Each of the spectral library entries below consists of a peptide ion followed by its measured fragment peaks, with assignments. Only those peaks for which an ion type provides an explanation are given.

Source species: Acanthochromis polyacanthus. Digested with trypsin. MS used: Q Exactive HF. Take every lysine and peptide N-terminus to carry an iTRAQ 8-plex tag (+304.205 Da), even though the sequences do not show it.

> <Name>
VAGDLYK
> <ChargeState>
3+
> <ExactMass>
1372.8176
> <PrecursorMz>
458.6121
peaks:
[136.076, 100%] imm. Y,
[201.123, 3%] internal-DL-CO,
[229.119, 5%] internal-DL,
[305.210, 36%] whole tag,
[376.283, 5%] a1,
[404.278, 96%] b1,
[451.316, 74%] y1,
[504.341, 4%] a3,
[532.338, 85%] b3,
[614.379, 36%] y2,
[760.447, 8%] b5
$$$$
Chance of being right: 85%

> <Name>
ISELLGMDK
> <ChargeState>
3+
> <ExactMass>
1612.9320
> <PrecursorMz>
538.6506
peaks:
[102.055, 12%] imm. E,
[104.053, 29%] imm. M,
[305.210, 44%] whole tag,
[418.294, 53%] b1,
[451.318, 68%] y1,
[487.314, 11%] b2-H2O,
[505.324, 13%] b2,
[566.345, 45%] y2,
[606.368, 4%] a3,
[616.356, 16%] b3-H2O,
[634.369, 100%] b3,
[697.377, 9%] y3,
[719.455, 11%] a4,
[747.453, 49%] b4,
[754.407, 43%] y4,
[917.551, 12%] b6
$$$$
Chance of being right: 99%

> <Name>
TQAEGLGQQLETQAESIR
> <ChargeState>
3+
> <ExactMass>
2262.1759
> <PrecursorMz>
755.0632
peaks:
[101.071, 42%] imm. Q,
[102.055, 17%] imm. E,
[143.118, 9%] internal-GL-CO,
[171.114, 9%] internal-GL,
[175.119, 47%] y1,
[186.087, 44%] internal-GQ,
[240.097, 14%] internal-AEG-H2O,
[258.109, 11%] internal-AEG,
[288.203, 10%] y2,
[314.147, 12%] internal-GQQ,
[375.235, 27%] y3,
[406.257, 23%] b1,
[504.277, 19%] y4,
[534.316, 41%] b2,
[575.314, 33%] y5,
[605.354, 33%] b3,
[734.396, 37%] b4,
[786.411, 28%] y7-H2O,
[791.417, 100%] b5,
[804.419, 12%] y7,
[876.504, 15%] a6,
[904.503, 48%] b6,
[915.452, 85%] y8-H2O,
[933.466, 21%] y8,
[961.526, 26%] b7,
[1028.535, 52%] y9-H2O,
[1046.546, 18%] y9,
[1089.584, 20%] b8,
[1156.600, 21%] y10-H2O,
[1217.655, 10%] b9,
[1341.672, 9%] y12-H2O
$$$$
Chance of being right: 99%

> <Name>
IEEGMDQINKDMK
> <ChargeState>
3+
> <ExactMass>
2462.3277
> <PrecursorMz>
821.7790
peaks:
[101.071, 22%] imm. Q,
[102.055, 7%] imm. E,
[104.053, 11%] imm. M,
[305.210, 88%] whole tag,
[390.300, 17%] a1,
[418.294, 100%] b1,
[451.316, 73%] y1,
[547.337, 40%] b2,
[582.358, 47%] y2,
[676.379, 24%] b3,
[697.385, 28%] y3,
[733.397, 14%] b4,
[742.927, 6%] y7^2,
[864.441, 7%] b5,
[941.484, 11%] b11^2,
[979.471, 34%] b6,
[1107.519, 24%] b7,
[1220.614, 7%] b8
$$$$
Chance of being right: 99%

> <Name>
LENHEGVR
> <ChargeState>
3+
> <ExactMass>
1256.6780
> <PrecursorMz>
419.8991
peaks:
[102.055, 8%] imm. E,
[110.072, 100%] imm. H,
[112.087, 5%] imm. R-NH3,
[158.094, 7%] y1-NH3,
[175.119, 24%] y1,
[305.210, 9%] whole tag,
[331.209, 15%] y3,
[418.294, 9%] b1,
[442.243, 3%] y4-H2O,
[460.251, 12%] y4,
[547.336, 5%] b2,
[597.308, 3%] y5,
[661.380, 6%] b3,
[711.352, 1%] y6
$$$$
Chance of being right: 99%